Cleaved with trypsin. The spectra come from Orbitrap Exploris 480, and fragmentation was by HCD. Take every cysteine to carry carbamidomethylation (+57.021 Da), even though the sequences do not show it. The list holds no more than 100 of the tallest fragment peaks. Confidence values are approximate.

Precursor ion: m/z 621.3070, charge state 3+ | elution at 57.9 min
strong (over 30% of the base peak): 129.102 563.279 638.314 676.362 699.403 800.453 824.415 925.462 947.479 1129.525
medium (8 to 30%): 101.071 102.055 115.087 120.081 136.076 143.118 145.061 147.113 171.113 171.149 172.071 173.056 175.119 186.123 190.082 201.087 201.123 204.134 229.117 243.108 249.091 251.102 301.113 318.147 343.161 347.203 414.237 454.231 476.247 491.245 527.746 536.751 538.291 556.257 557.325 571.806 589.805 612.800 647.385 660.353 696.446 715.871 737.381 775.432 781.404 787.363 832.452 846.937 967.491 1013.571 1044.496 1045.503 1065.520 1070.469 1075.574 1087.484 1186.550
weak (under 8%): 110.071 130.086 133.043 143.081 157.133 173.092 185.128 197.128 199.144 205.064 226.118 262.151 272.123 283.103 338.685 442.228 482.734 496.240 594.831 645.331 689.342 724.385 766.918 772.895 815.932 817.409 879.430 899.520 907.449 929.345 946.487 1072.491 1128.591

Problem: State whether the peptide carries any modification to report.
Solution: No, none to report.

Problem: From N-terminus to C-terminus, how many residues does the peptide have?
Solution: Residue count: 17.

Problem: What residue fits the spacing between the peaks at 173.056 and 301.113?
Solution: The separation is 128.057, consistent with glutamine (Q) at residue mass 128.059.

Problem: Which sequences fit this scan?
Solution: DGQNQMLKDGVLSETAR, probability 99%

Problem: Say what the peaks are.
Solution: 175.12 y1; 347.20 y3; 476.25 y4; 563.28 y5; 676.36 y6; 338.69 y6^2+; 775.43 y7; 832.45 y8; 947.48 y9; 1075.57 y10; 538.29 y10^2+; 594.83 y11^2+; 660.35 y12^2+; 724.39 y13^2+; 781.40 y14^2+; 173.06 b2; 301.11 b3; 1087.48 b10; 1186.55 b11; 715.87 y13-NH3^2+; 772.90 y14-NH3^2+; 283.10 b3-H2O; 145.06 a2; 272.12 internal DGV; 414.24 internal LKDG; 101.07 Q immonium; 102.06 E immonium
Another precursor seems to contribute: IGM[Oxidation]TSVFSAEGK (2+), giving 147.11 y1; 171.11 b2; 204.13 y2; 318.15 b3; 491.25 y5; 638.31 y6; 737.38 y7; 824.42 y8; 925.46 y9; 1072.49 y10; 1129.53 y11